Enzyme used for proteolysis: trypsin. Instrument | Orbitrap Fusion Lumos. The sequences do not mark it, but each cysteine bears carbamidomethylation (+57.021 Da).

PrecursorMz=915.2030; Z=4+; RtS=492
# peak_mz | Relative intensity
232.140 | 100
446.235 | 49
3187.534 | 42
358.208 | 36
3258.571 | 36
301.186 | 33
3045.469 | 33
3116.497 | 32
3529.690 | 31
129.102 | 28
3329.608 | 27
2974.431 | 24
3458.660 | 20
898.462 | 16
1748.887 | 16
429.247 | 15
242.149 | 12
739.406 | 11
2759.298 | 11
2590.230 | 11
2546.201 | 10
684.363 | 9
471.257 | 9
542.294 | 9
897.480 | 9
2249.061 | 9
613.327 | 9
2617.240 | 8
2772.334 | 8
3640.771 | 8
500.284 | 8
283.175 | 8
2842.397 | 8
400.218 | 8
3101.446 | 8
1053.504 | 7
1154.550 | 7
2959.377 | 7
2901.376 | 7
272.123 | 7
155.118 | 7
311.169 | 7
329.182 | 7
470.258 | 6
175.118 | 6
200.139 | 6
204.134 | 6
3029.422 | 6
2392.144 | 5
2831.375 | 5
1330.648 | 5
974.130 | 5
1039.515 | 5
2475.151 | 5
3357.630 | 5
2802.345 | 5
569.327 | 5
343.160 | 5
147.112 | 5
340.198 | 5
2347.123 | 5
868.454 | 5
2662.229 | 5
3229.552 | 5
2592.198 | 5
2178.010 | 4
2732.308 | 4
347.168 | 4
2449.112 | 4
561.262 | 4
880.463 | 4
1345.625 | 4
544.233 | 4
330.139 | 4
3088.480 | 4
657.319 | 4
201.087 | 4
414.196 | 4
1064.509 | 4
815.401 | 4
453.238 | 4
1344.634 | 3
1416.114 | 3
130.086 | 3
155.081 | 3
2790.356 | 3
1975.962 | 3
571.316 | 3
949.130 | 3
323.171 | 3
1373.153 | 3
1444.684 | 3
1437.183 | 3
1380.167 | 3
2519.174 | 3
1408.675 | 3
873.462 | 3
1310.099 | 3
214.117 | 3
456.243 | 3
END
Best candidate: KAEAAAAAMATPARPGEAEDAAERPLQDEPAAAAGPGK
Reliability: 0.99
Modified residues: none | Precursor error: -0.7 ppm | Bond coverage: 21 of 37 | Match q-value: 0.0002 | Precursor neutral mass: 3656.783 Da | Order taken from the database: T11-R14, P15-D20, A21-D28, P30-A31
Peak assignments: {"y1-H2O": 129.102, "y1-NH3": 130.086, "y1": 147.112, "internal-PG": 155.081, "b2": 200.139, "internal-AE": 201.087, "y2": 204.134, "internal-AAA": 214.117, "internal-LQ": 242.149, "internal-AEA": 272.123, "y3-H2O": 283.175, "y3": 301.186, "b3-H2O": 311.169, "b3": 329.182, "y4-H2O": 340.198, "internal-AEAA": 343.160, "y4": 358.208, "b4": 400.218, "y5": 429.247, "b5-H2O": 453.238, "b5": 471.257, "y6": 500.284, "b6": 542.294, "y7": 571.316, "b7": 613.327, "b8": 684.363, "y9": 739.406, "b9": 815.401, "y10": 868.454, "y32+++": 1039.515, "b32+++": 1053.504, "y18": 1748.887, "y24": 2347.123, "y28": 2772.334, "b28": 2790.356, "b29-H2O": 2901.376, "y30": 2974.431, "y31": 3045.469, "y32": 3116.497, "y33": 3187.534, "b33": 3229.552, "y34": 3258.571, "y35": 3329.608, "b35": 3357.630, "y36": 3458.660, "y37": 3529.690}